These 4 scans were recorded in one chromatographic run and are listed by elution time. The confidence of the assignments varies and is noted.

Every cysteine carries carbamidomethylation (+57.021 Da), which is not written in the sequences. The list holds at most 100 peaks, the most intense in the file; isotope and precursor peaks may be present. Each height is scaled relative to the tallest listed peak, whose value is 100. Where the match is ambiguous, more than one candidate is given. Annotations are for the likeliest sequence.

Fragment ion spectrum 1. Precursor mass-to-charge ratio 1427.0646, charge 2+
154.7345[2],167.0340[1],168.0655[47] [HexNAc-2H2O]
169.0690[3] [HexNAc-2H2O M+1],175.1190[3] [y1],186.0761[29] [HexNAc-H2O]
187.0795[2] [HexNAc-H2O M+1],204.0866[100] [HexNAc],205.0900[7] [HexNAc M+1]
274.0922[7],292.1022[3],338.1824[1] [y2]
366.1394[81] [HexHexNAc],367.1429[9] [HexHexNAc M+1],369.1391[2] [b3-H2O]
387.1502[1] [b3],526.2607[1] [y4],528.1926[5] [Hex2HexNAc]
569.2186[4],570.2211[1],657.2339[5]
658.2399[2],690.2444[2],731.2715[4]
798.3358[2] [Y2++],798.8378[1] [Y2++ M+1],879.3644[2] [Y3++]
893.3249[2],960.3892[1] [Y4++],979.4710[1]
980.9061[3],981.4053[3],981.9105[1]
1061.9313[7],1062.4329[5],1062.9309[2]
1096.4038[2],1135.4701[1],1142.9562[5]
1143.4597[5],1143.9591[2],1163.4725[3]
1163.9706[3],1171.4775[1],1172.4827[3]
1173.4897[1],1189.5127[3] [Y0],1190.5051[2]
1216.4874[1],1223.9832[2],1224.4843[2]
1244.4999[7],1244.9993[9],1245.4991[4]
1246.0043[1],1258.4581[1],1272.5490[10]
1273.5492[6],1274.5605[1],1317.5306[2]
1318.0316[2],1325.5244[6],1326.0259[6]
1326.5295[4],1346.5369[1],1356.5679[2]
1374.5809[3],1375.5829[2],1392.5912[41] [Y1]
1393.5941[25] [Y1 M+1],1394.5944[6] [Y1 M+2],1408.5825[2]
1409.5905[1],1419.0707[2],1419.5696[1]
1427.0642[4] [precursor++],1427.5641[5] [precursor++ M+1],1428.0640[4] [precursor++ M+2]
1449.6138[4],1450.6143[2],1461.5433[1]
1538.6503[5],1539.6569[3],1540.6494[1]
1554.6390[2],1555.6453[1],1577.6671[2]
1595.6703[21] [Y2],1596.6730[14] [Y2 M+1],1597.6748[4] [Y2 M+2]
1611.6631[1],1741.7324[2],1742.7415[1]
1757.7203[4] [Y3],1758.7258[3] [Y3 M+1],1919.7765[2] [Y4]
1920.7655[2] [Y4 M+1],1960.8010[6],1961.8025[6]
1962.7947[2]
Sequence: EEQYNSTYR, glycosylated (about 1664 Da of glycan, composition uncertain) 90%

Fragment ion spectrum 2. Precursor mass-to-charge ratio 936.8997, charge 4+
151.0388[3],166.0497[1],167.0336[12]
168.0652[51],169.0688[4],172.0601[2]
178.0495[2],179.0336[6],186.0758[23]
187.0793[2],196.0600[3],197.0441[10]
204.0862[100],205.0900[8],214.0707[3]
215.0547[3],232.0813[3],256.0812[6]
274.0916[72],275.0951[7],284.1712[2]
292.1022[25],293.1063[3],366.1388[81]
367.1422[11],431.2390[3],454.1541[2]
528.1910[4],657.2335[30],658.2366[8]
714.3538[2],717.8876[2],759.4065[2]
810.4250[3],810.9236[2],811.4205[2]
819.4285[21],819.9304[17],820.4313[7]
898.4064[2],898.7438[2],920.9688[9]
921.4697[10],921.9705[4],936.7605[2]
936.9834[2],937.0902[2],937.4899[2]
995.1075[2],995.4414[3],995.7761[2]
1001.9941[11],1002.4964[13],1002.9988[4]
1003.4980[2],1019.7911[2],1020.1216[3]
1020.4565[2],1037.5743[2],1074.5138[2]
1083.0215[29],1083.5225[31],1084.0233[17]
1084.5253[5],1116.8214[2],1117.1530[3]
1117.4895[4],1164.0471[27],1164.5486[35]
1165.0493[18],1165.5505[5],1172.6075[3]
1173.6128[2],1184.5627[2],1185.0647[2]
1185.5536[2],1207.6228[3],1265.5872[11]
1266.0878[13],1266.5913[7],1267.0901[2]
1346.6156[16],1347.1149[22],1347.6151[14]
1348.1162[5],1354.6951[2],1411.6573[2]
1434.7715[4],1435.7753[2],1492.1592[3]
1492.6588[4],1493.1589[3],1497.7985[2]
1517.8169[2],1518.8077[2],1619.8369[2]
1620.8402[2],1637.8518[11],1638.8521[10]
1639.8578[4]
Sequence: no confident match

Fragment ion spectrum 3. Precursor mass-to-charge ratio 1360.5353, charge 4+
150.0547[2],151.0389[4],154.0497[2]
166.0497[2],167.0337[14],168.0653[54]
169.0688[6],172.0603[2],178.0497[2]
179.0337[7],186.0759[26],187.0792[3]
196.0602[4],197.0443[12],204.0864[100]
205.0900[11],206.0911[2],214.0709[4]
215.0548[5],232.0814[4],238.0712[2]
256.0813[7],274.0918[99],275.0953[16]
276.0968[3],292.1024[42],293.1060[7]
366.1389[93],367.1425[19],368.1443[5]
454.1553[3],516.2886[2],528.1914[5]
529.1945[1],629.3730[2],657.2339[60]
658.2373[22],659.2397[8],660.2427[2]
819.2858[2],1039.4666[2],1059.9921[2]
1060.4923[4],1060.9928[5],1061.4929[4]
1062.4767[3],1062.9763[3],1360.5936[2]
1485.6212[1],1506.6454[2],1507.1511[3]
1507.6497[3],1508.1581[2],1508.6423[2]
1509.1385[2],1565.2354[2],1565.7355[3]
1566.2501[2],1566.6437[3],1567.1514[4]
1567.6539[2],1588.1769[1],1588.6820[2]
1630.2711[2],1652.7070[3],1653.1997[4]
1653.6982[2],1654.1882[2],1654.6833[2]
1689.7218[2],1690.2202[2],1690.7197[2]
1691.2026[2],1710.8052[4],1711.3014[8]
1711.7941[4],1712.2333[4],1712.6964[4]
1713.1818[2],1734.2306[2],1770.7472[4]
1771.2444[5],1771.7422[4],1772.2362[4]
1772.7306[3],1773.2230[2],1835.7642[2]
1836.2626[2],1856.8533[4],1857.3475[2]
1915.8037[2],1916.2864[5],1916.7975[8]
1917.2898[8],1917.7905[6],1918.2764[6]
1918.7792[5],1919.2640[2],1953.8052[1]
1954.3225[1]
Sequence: no reliable match

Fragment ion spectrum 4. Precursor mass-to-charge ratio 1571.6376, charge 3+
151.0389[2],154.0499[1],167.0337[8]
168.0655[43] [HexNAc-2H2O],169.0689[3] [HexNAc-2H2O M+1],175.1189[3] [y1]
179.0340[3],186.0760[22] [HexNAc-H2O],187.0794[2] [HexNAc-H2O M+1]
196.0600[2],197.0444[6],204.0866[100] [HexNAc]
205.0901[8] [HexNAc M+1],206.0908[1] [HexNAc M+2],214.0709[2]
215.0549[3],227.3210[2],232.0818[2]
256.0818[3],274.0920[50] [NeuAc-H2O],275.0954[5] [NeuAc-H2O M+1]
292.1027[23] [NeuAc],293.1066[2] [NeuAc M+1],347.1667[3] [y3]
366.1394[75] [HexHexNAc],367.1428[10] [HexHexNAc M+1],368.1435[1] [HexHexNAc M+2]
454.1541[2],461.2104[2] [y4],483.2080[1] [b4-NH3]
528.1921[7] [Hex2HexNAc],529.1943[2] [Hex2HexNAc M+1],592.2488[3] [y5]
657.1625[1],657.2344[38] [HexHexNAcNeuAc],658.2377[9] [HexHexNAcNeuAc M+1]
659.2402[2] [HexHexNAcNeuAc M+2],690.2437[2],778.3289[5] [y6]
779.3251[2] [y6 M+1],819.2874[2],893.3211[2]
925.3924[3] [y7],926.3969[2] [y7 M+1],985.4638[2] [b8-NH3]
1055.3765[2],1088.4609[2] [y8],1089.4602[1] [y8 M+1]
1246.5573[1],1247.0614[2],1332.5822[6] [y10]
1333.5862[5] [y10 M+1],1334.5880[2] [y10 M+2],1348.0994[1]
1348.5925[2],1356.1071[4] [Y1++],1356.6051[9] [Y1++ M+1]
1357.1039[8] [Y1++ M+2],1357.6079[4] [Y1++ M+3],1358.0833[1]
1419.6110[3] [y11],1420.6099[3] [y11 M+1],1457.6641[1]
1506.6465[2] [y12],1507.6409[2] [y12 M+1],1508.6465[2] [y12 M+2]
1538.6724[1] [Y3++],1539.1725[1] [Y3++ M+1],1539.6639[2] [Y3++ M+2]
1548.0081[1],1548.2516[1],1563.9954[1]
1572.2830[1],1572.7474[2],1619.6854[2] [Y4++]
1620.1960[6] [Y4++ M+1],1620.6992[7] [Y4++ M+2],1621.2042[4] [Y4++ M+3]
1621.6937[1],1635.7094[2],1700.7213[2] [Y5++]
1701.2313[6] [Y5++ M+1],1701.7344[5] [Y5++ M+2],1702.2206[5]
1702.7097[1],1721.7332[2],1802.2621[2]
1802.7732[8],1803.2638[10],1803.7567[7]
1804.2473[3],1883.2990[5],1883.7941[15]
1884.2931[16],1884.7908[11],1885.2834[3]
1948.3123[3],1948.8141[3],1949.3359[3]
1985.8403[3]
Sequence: QLEEFLN[Glycan:HexNAc4Hex5NeuAc2]QSSPFYFWMNGDR 90%
Modified residues: an N-glycan of composition HexNAc4Hex5NeuAc2 on N7
Chemical formula: C199H294N34O95S
Precursor mass error: -0.7 ppm

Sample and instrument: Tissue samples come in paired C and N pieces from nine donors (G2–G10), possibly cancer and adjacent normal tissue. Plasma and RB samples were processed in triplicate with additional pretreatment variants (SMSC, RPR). Experimental condition: material: plasma. The protease used was trypsin. Precursor fragmentation: HCD.